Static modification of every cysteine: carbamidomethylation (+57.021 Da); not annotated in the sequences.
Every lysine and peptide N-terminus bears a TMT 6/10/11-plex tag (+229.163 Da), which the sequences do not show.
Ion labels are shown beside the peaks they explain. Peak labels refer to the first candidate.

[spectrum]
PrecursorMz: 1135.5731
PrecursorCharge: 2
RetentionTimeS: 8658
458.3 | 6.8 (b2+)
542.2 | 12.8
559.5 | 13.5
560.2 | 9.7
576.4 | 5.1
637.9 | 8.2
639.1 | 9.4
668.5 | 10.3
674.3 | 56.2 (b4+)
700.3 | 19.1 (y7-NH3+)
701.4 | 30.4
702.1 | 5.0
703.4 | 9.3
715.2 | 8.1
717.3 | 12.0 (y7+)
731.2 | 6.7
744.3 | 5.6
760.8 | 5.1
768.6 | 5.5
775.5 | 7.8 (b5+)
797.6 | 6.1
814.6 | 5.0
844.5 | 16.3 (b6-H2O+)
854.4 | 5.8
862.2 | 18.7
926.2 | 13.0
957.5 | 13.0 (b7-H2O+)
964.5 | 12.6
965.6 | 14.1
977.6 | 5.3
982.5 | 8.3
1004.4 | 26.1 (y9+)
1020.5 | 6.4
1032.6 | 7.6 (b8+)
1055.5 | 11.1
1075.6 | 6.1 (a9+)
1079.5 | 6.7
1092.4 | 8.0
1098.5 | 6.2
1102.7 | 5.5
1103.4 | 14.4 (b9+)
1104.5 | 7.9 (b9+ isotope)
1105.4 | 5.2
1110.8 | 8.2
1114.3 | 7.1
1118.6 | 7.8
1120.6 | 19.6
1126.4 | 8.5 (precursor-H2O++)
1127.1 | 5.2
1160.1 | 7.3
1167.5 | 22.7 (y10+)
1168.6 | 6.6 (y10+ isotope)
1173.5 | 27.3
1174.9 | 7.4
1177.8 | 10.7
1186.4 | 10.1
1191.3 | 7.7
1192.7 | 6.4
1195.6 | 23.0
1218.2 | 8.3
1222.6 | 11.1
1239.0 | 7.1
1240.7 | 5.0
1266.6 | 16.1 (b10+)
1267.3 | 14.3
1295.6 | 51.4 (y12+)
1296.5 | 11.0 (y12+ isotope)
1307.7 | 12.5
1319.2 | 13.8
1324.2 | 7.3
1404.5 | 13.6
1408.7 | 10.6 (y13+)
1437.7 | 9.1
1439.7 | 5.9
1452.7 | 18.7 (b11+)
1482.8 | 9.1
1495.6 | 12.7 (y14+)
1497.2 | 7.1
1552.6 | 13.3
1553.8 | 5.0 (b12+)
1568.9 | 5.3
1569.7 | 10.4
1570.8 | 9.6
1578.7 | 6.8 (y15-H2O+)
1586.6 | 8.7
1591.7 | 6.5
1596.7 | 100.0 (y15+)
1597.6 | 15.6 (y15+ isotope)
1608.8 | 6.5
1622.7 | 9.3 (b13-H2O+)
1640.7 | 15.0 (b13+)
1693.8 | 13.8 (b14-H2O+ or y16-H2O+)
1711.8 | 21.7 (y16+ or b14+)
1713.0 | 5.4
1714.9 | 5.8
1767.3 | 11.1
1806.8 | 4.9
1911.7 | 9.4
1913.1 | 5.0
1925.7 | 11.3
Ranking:
- DITDTSIGAYWTSAPGMVR (99%)
Mods: only the fixed ones | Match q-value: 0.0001

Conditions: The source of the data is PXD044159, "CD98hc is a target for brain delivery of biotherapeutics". Species of origin: Homo sapiens. The digesting enzyme was trypsin. Mass spectrometer: Orbitrap Fusion. Fragmentation method: CID. The fragment scans are low resolution (about ±0.5 m/z).